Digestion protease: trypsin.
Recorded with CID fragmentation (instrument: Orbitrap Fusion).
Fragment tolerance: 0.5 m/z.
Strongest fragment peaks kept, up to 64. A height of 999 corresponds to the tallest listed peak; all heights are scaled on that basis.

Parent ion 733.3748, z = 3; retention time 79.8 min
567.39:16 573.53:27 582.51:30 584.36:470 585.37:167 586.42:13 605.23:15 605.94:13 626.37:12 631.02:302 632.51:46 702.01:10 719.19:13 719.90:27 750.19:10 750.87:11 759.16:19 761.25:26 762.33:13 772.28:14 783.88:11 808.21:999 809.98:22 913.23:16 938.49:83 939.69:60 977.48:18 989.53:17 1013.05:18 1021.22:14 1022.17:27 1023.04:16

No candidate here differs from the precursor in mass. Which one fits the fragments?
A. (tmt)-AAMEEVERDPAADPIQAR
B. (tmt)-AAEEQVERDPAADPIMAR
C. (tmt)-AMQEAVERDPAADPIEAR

Best fit: A

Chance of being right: 0.99
Peak assignments: 808.21 [b13 2+] | 584.36 [y5] | 631.02 [b9 2+] | 585.37 [y5 M+1] | 938.49 [y9] | 632.51 [b4] | 573.53 [b8 2+] | 761.25 [b5] | 762.33 [b5 M+1]